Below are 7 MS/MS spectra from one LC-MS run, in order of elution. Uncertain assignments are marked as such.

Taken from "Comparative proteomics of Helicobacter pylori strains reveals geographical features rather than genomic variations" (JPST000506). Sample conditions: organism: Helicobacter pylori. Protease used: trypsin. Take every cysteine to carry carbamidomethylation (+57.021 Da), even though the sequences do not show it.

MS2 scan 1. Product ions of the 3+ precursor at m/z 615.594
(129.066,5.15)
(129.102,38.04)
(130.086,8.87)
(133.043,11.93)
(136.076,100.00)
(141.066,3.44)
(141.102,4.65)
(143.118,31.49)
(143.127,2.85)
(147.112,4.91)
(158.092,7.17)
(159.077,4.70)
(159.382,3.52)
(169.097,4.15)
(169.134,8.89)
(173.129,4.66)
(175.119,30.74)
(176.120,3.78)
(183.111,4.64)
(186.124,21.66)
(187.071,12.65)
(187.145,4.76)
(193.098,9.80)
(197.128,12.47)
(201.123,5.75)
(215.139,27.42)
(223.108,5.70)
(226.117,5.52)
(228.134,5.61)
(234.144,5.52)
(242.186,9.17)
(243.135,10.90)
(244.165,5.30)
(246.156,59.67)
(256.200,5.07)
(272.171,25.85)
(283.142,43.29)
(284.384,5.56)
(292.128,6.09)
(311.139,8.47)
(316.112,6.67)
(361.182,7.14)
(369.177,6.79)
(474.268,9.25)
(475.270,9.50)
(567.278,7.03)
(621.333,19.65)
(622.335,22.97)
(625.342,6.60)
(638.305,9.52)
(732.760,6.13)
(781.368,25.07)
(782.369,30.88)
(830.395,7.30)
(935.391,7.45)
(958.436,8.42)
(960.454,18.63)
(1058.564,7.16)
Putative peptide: YFNPCIDCHANMFR, probability 90%
Modified residues: only the fixed ones
Interpreted peaks:
(129.066,5.15) "unknown"
(129.102,38.04) "unknown"
(130.086,8.87) "unknown"
(133.043,11.93) "imm(C(cam))"
(136.076,100.00) "imm(Y)"
(141.066,3.44) "unknown"
(141.102,4.65) "unknown"
(143.118,31.49) "unknown"
(143.127,2.85) "unknown"
(147.112,4.91) "unknown"
(158.092,7.17) "y1-NH3"
(159.077,4.70) "unknown"
(159.382,3.52) "unknown"
(169.097,4.15) "unknown"
(169.134,8.89) "unknown"
(173.129,4.66) "unknown"
(175.119,30.74) "y1"
(176.120,3.78) "unknown"
(183.111,4.64) "unknown"
(186.124,21.66) "unknown"
(187.071,12.65) "unknown"
(187.145,4.76) "unknown"
(193.098,9.80) "unknown"
(197.128,12.47) "unknown"
(201.123,5.75) "unknown"
(215.139,27.42) "unknown"
(223.108,5.70) "unknown"
(226.117,5.52) "unknown"
(228.134,5.61) "unknown"
(234.144,5.52) "unknown"
(242.186,9.17) "unknown"
(243.135,10.90) "unknown"
(244.165,5.30) "unknown"
(246.156,59.67) "unknown"
(256.200,5.07) "unknown"
(272.171,25.85) "unknown"
(283.142,43.29) "a2"
(284.384,5.56) "unknown"
(292.128,6.09) "unknown"
(311.139,8.47) "b2"
(316.112,6.67) "unknown"
(361.182,7.14) "unknown"
(369.177,6.79) "unknown"
(474.268,9.25) "unknown"
(475.270,9.50) "unknown"
(567.278,7.03) "y4"
(621.333,19.65) "unknown"
(622.335,22.97) "unknown"
(625.342,6.60) "unknown"
(638.305,9.52) "y5"
(732.760,6.13) "unknown"
(781.368,25.07) "unknown"
(782.369,30.88) "unknown"
(830.395,7.30) "unknown"
(935.391,7.45) "y7"
(958.436,8.42) "unknown"
(960.454,18.63) "unknown"
(1058.564,7.16) "unknown"

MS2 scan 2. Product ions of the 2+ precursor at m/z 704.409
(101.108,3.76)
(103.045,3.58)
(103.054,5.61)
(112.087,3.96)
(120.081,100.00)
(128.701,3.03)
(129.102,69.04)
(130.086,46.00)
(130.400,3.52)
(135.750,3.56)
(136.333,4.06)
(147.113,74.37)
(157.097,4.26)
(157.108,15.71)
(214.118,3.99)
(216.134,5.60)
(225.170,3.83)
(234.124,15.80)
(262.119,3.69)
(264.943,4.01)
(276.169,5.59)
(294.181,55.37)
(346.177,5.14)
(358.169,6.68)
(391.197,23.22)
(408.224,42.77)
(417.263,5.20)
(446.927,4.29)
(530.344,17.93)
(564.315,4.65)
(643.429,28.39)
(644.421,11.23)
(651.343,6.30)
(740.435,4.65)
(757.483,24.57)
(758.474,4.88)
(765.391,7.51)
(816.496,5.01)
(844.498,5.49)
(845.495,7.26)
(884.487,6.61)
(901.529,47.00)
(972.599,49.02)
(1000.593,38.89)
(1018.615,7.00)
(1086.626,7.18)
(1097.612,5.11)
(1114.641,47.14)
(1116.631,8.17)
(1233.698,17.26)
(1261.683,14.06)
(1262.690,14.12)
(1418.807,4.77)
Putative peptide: RIFLINSGVNFK, probability 99%
Modified residues: none
Interpreted peaks:
(101.108,3.76) "imm(K)"
(103.045,3.58) "unknown"
(103.054,5.61) "unknown"
(112.087,3.96) "imm(R-NH3)"
(120.081,100.00) "imm(F)"
(128.701,3.03) "unknown"
(129.102,69.04) "y1-H2O"
(130.086,46.00) "y1-NH3"
(130.400,3.52) "unknown"
(135.750,3.56) "unknown"
(136.333,4.06) "unknown"
(147.113,74.37) "y1"
(157.097,4.26) "int. GV"
(157.108,15.71) "unknown"
(214.118,3.99) "int. VN"
(216.134,5.60) "unknown"
(225.170,3.83) "unknown"
(234.124,15.80) "int. NF-CO"
(262.119,3.69) "int. NF"
(264.943,4.01) "unknown"
(276.169,5.59) "y2-H2O"
(294.181,55.37) "y2"
(346.177,5.14) "unknown"
(358.169,6.68) "int. NSGV"
(391.197,23.22) "y3-NH3"
(408.224,42.77) "y3"
(417.263,5.20) "b3"
(446.927,4.29) "unknown"
(530.344,17.93) "b4"
(564.315,4.65) "y5"
(643.429,28.39) "b5"
(644.421,11.23) "unknown"
(651.343,6.30) "y6"
(740.435,4.65) "b6-NH3"
(757.483,24.57) "b6"
(758.474,4.88) "unknown"
(765.391,7.51) "y7"
(816.496,5.01) "unknown"
(844.498,5.49) "b7"
(845.495,7.26) "unknown"
(884.487,6.61) "b8-NH3"
(901.529,47.00) "b8"
(972.599,49.02) "a9"
(1000.593,38.89) "b9"
(1018.615,7.00) "unknown"
(1086.626,7.18) "unknown"
(1097.612,5.11) "b10-NH3"
(1114.641,47.14) "b10"
(1116.631,8.17) "unknown"
(1233.698,17.26) "y11-H2O"
(1261.683,14.06) "b11"
(1262.690,14.12) "b11 isotope"
(1418.807,4.77) "unknown"

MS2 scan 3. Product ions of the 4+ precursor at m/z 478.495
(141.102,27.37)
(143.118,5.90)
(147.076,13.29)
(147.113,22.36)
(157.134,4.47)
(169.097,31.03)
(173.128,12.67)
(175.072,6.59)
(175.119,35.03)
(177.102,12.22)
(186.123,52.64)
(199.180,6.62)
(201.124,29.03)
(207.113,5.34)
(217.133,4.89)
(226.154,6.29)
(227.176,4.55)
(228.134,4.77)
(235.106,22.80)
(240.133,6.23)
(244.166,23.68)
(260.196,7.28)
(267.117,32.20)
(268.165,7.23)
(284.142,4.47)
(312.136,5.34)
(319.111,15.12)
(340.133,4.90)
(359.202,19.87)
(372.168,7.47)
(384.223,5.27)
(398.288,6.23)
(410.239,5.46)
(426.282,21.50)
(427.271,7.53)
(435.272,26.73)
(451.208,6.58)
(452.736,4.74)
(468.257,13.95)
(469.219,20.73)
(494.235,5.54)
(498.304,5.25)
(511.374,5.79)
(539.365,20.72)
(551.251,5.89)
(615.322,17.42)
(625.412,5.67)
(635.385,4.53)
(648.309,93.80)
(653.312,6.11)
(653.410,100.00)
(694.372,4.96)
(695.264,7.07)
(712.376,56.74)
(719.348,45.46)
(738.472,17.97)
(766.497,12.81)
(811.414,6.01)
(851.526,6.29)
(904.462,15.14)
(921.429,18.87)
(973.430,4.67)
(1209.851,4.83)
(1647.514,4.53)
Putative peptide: ILNHDCVSFLPFSHPK, probability 90%
Modified residues: only the fixed ones
Interpreted peaks:
(141.102,27.37) "unknown"
(143.118,5.90) "unknown"
(147.076,13.29) "unknown"
(147.113,22.36) "y1"
(157.134,4.47) "unknown"
(169.097,31.03) "unknown"
(173.128,12.67) "unknown"
(175.072,6.59) "unknown"
(175.119,35.03) "unknown"
(177.102,12.22) "unknown"
(186.123,52.64) "unknown"
(199.180,6.62) "a2"
(201.124,29.03) "unknown"
(207.113,5.34) "unknown"
(217.133,4.89) "unknown"
(226.154,6.29) "y2-H2O"
(227.176,4.55) "b2"
(228.134,4.77) "unknown"
(235.106,22.80) "unknown"
(240.133,6.23) "unknown"
(244.166,23.68) "y2"
(260.196,7.28) "unknown"
(267.117,32.20) "unknown"
(268.165,7.23) "unknown"
(284.142,4.47) "unknown"
(312.136,5.34) "unknown"
(319.111,15.12) "unknown"
(340.133,4.90) "unknown"
(359.202,19.87) "unknown"
(372.168,7.47) "unknown"
(384.223,5.27) "unknown"
(398.288,6.23) "unknown"
(410.239,5.46) "unknown"
(426.282,21.50) "unknown"
(427.271,7.53) "unknown"
(435.272,26.73) "unknown"
(451.208,6.58) "unknown"
(452.736,4.74) "unknown"
(468.257,13.95) "y4"
(469.219,20.73) "unknown"
(494.235,5.54) "unknown"
(498.304,5.25) "unknown"
(511.374,5.79) "unknown"
(539.365,20.72) "unknown"
(551.251,5.89) "unknown"
(615.322,17.42) "y5"
(625.412,5.67) "unknown"
(635.385,4.53) "unknown"
(648.309,93.80) "unknown"
(653.312,6.11) "unknown"
(653.410,100.00) "unknown"
(694.372,4.96) "y6-H2O"
(695.264,7.07) "unknown"
(712.376,56.74) "y6"
(719.348,45.46) "unknown"
(738.472,17.97) "unknown"
(766.497,12.81) "unknown"
(811.414,6.01) "unknown"
(851.526,6.29) "unknown"
(904.462,15.14) "unknown"
(921.429,18.87) "b8-H2O"
(973.430,4.67) "unknown"
(1209.851,4.83) "unknown"
(1647.514,4.53) "unknown"

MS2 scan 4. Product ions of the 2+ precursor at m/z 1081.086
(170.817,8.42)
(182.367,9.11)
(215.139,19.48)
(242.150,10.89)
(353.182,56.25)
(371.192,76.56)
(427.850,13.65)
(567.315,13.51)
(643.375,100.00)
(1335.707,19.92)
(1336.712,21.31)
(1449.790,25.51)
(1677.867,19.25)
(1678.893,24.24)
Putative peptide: ELQITQIELQNAHPTLANK, probability 60%
Interpreted peaks:
(170.817,8.42) "unknown"
(182.367,9.11) "unknown"
(215.139,19.48) "a2"
(242.150,10.89) "int. LQ"
(353.182,56.25) "b3-H2O"
(371.192,76.56) "b3"
(427.850,13.65) "unknown"
(567.315,13.51) "b5-H2O"
(643.375,100.00) "y6"
(1335.707,19.92) "y12"
(1336.712,21.31) "y12 isotope"
(1449.790,25.51) "unknown"
(1677.867,19.25) "y15"
(1678.893,24.24) "unknown"

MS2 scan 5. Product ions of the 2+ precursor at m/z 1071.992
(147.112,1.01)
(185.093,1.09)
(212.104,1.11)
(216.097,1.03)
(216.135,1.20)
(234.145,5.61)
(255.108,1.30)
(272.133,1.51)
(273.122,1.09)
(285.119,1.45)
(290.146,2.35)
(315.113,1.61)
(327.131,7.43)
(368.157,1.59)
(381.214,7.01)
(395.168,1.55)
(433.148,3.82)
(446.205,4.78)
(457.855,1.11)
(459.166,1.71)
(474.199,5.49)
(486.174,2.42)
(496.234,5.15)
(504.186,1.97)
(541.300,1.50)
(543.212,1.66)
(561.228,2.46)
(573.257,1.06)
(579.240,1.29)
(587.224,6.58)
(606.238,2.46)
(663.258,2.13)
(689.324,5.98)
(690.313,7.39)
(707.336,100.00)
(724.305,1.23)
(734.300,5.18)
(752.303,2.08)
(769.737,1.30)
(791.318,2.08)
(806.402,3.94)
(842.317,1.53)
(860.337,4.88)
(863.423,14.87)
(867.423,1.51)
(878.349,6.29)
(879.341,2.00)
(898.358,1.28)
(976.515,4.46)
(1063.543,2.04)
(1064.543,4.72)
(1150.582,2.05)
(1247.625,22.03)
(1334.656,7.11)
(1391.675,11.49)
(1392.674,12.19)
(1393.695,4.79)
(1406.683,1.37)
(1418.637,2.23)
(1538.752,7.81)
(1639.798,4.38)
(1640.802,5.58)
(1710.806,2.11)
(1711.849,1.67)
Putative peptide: AGSGCATFGSPSSLGVPNDFSK, probability 99%
Modified residues: only the fixed ones
Organism: Helicobacter pylori
Interpreted peaks:
(147.112,1.01) "y1"
(185.093,1.09) "int. SP"
(212.104,1.11) "int. PN"
(216.097,1.03) "b3"
(216.135,1.20) "y2-H2O"
(234.145,5.61) "y2"
(255.108,1.30) "b4-H2O"
(272.133,1.51) "unknown"
(273.122,1.09) "b4"
(285.119,1.45) "unknown"
(290.146,2.35) "unknown"
(315.113,1.61) "unknown"
(327.131,7.43) "int. PND"
(368.157,1.59) "unknown"
(381.214,7.01) "y3"
(395.168,1.55) "unknown"
(433.148,3.82) "b5"
(446.205,4.78) "unknown"
(457.855,1.11) "unknown"
(459.166,1.71) "unknown"
(474.199,5.49) "int. PNDF"
(486.174,2.42) "b6-H2O"
(496.234,5.15) "y4"
(504.186,1.97) "b6"
(541.300,1.50) "int. PSSLGV"
(543.212,1.66) "unknown"
(561.228,2.46) "int. PNDFS"
(573.257,1.06) "unknown"
(579.240,1.29) "unknown"
(587.224,6.58) "b7-H2O"
(606.238,2.46) "unknown"
(663.258,2.13) "unknown"
(689.324,5.98) "y6-H2O"
(690.313,7.39) "y6-NH3"
(707.336,100.00) "y6"
(724.305,1.23) "a8"
(734.300,5.18) "b8-H2O"
(752.303,2.08) "b8"
(769.737,1.30) "unknown"
(791.318,2.08) "b9-H2O"
(806.402,3.94) "y7"
(842.317,1.53) "unknown"
(860.337,4.88) "unknown"
(863.423,14.87) "y8"
(867.423,1.51) "unknown"
(878.349,6.29) "b10-H2O"
(879.341,2.00) "unknown"
(898.358,1.28) "unknown"
(976.515,4.46) "y9"
(1063.543,2.04) "y10"
(1064.543,4.72) "unknown"
(1150.582,2.05) "y11"
(1247.625,22.03) "y12"
(1334.656,7.11) "y13"
(1391.675,11.49) "y14"
(1392.674,12.19) "y14 isotope"
(1393.695,4.79) "unknown"
(1406.683,1.37) "unknown"
(1418.637,2.23) "b16-H2O"
(1538.752,7.81) "y15"
(1639.798,4.38) "y16"
(1640.802,5.58) "y16 isotope"
(1710.806,2.11) "y17"
(1711.849,1.67) "unknown"

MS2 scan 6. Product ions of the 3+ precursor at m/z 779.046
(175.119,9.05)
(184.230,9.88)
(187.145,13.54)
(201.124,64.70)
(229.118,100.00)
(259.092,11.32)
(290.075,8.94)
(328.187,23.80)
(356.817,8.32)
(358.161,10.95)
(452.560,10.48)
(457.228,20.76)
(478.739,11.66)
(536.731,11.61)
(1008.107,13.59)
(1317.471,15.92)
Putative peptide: VEVEVPEEYM[+15.9949]GDVIGDLNRR, probability 60%
Interpreted peaks:
(175.119,9.05) "y1"
(184.230,9.88) "unknown"
(187.145,13.54) "unknown"
(201.124,64.70) "a2"
(229.118,100.00) "b2"
(259.092,11.32) "int. EE"
(290.075,8.94) "unknown"
(328.187,23.80) "b3"
(356.817,8.32) "unknown"
(358.161,10.95) "int. EVE"
(452.560,10.48) "unknown"
(457.228,20.76) "b4"
(478.739,11.66) "unknown"
(536.731,11.61) "unknown"
(1008.107,13.59) "unknown"
(1317.471,15.92) "unknown"

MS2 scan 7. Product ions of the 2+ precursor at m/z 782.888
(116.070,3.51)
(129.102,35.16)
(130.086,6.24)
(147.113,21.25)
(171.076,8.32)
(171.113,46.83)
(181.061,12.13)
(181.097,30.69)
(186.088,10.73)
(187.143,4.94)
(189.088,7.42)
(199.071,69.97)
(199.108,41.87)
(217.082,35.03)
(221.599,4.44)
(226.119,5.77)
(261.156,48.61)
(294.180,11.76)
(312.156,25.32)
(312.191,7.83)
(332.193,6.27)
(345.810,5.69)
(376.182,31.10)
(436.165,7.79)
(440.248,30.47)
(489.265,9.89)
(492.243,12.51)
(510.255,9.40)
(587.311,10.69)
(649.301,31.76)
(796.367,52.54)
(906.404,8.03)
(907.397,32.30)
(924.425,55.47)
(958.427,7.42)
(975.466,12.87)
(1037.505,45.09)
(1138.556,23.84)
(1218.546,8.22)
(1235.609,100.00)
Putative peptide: ESLPTIQFCIDNK, probability 99%
Modified residues: only the fixed ones
Organism: Helicobacter pylori
Interpreted peaks:
(116.070,3.51) "unknown"
(129.102,35.16) "y1-H2O"
(130.086,6.24) "y1-NH3"
(147.113,21.25) "y1"
(171.076,8.32) "unknown"
(171.113,46.83) "int. PT-CO"
(181.061,12.13) "unknown"
(181.097,30.69) "int. PT-H2O"
(186.088,10.73) "unknown"
(187.143,4.94) "unknown"
(189.088,7.42) "a2"
(199.071,69.97) "b2-H2O"
(199.108,41.87) "int. PT"
(217.082,35.03) "b2"
(221.599,4.44) "unknown"
(226.119,5.77) "unknown"
(261.156,48.61) "y2"
(294.180,11.76) "int. LPT-H2O"
(312.156,25.32) "b3-H2O"
(312.191,7.83) "int. LPT"
(332.193,6.27) "unknown"
(345.810,5.69) "unknown"
(376.182,31.10) "y3"
(436.165,7.79) "int. QFC"
(440.248,30.47) "int. PTIQ"
(489.265,9.89) "y4"
(492.243,12.51) "unknown"
(510.255,9.40) "b5-H2O"
(587.311,10.69) "unknown"
(649.301,31.76) "y5"
(796.367,52.54) "y6"
(906.404,8.03) "unknown"
(907.397,32.30) "y7-NH3"
(924.425,55.47) "y7"
(958.427,7.42) "unknown"
(975.466,12.87) "unknown"
(1037.505,45.09) "y8"
(1138.556,23.84) "y9"
(1218.546,8.22) "unknown"
(1235.609,100.00) "y10"